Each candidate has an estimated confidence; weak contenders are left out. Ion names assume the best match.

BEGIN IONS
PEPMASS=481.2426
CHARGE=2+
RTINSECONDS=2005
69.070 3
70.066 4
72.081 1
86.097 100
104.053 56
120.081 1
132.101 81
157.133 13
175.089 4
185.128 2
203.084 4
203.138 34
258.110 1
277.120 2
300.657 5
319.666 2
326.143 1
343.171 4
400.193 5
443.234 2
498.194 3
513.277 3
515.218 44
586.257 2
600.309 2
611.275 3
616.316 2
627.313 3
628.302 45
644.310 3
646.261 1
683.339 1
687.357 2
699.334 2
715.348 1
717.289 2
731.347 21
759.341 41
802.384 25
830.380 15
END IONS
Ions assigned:
imm(L/I)	86.097
imm(M)	104.053
y1+	132.101
internal-MA-CO	175.089
y2-H2O+	185.128
internal-MA	203.084
y2+	203.138
b5++	258.110
b3-NH3+	326.143
b3+	343.171
b4+	400.193
b5-NH3+	498.194
b5+	515.218
a6+	600.309
b6-NH3+	611.275
b6+	628.302
a7+	731.347
b7+	759.341
a8+	802.384
b8+	830.380
Sequence: DARGDIMAI
Assignment confidence: 99%
Mass error: +0.8 ppm | Share of listed intensity explained: 90% | Taxon: Homo sapiens | Observed mass: 960.471 Da

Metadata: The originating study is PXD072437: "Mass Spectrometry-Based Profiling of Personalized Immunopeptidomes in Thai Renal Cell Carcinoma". Sampled organism(s): Homo sapiens. Take into account that no protease digestion was applied to these peptides. Measurements were performed with Q Exactive HF as the instrument.